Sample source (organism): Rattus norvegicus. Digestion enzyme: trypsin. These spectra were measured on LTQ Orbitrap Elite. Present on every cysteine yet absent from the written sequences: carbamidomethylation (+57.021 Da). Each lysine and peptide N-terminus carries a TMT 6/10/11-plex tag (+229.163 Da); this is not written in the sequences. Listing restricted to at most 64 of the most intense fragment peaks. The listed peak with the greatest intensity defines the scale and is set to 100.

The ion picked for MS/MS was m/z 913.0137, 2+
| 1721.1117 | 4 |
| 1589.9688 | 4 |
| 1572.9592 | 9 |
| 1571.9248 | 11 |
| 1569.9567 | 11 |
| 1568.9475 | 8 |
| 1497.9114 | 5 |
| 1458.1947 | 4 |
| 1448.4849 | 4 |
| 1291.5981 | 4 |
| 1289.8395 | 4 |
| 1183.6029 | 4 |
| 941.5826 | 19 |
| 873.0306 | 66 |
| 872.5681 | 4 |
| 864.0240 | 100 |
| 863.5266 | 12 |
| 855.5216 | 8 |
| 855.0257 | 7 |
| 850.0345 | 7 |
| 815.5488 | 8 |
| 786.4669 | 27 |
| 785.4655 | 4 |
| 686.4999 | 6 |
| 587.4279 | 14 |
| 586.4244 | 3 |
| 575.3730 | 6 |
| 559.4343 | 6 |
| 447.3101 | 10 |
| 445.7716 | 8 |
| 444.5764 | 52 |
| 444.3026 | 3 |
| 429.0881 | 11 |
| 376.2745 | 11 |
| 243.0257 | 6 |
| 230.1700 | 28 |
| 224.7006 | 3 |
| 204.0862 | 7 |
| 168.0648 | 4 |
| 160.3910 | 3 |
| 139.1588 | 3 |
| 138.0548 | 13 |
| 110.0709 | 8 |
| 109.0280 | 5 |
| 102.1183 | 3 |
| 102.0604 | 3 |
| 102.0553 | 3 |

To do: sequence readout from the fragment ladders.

For the precursor at m/z 913.0137 in charge state 2+, the neutral mass is 1824.013 Da.

Reading the y ions from the C-terminus, with water plus a proton (19.018) as the start:
y1 376.2745: +357.2567 = K(+229.16)
y2 447.3101: +71.0356 = A
y3 575.3730: +128.0629 = Q
y5 786.4669: +211.0939 = possibly N + P
Delta (MH+ - last y): 1038.55 = a stretch that the mass alone does not identify

b series, reading in from the N-terminus, initial value a proton (1.007):
b1 587.4279: +586.4206 = K(+229.16) with the terminal +229.16
b2 686.4999: +99.0720 = V
b3 815.5488: +129.0489 = E
b4 872.5681: +57.0193 = G

b 872.5681 plus y 786.4669 differs from the neutral mass plus two protons by 166.99 = S(+79.97)

Reading, N- to C-terminus: KVEGS[+79.9663](211.0939 Da)QAK (unresolved stretches are given as masses).

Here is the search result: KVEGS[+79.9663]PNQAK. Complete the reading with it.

211.0939: PN, 211.096 by calculation
Total: 1824.011 Da calculated, 1824.013 Da from the precursor.

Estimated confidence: 0.99
Peaks accounted for: 102.0553 [immonium E] | 230.1700 [cleaved tag] | 376.2745 [y1] | 447.3101 [y2] | 559.4343 [a1] | 575.3730 [y3] | 587.4279 [b1] | 686.4999 [b2] | 786.4669 [y5] | 815.5488 [b3] | 855.5216 [b4-17] | 864.0240 [precursor-98^2] | 872.5681 [b4] | 941.5826 [b5-98]